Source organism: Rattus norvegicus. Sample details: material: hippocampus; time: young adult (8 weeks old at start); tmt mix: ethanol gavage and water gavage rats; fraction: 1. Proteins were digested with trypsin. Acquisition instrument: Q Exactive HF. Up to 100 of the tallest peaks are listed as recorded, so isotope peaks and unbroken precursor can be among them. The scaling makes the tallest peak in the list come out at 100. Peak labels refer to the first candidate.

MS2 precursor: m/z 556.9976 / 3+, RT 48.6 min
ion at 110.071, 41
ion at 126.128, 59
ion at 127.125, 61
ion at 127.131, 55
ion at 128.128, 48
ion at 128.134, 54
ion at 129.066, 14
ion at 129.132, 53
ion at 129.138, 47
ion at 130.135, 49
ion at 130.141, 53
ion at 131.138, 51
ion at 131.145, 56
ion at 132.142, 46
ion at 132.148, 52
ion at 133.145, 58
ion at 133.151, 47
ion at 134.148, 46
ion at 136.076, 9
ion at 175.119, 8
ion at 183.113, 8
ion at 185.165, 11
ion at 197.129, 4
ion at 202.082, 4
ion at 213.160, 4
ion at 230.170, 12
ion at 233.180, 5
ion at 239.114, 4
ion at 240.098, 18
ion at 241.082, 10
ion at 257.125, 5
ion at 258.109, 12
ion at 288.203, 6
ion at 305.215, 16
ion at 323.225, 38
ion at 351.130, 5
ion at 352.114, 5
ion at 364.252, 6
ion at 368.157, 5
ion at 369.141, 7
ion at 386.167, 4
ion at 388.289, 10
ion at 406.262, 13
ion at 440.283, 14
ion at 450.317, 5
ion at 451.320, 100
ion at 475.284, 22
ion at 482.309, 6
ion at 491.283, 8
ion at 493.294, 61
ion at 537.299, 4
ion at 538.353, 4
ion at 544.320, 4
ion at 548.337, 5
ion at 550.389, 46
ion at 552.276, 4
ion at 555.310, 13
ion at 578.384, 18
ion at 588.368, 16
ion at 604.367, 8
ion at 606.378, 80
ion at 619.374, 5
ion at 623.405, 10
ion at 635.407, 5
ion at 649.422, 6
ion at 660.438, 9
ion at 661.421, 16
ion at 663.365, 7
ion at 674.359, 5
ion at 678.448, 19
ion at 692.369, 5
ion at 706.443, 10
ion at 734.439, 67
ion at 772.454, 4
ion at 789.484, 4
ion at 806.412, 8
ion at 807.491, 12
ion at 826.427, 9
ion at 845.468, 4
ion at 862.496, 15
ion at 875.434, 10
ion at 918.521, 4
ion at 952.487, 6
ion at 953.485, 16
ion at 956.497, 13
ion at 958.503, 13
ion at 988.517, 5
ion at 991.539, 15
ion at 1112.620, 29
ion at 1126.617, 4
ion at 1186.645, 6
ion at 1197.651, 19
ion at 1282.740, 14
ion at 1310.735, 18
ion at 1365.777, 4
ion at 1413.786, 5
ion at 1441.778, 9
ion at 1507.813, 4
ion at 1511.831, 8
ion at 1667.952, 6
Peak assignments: 451.320 y1 +K(tmtpro), 550.389 y2 +V, 678.448 y3 +Q, 807.491 y4 +E, 406.262 b1 +(tmtpro)-T, 493.294 b2 +S, 606.378 b3 +L, 734.439 b4 +Q, 862.496 b5 +Q, 991.539 b6 +E, 660.438 y3-18, 661.421 y3-17, 789.484 y4-18, 918.521 y5-17, 475.284 b2-18, 588.368 b3-18, 845.468 b5-17, 578.384 a3, 706.443 a4, 240.098 internal-QE-18, 257.125 internal-QQ, 258.109 internal-QE, 368.157 internal-QQE-18, 386.167 internal-QQE, 305.215 cleaved tag, 126.128 reporter ion, 127.125 reporter ion, 127.131 reporter ion, 128.128 reporter ion, 128.134 reporter ion, 129.132 reporter ion, 129.138 reporter ion, 130.135 reporter ion, 130.141 reporter ion, 131.138 reporter ion, 131.145 reporter ion, 132.142 reporter ion, 132.148 reporter ion, 133.145 reporter ion, 133.151 reporter ion, 134.148 reporter ion
Proposed peptide: (tmtpro)-TSLQQEQVK(tmtpro)
Estimated probability: 99%
Molecular formula: C60[13C]14H127N15[15N]4O23 | Precursor error: +0.4 ppm | Matched intensity: 72% | Cleavages seen: 8 of 8 | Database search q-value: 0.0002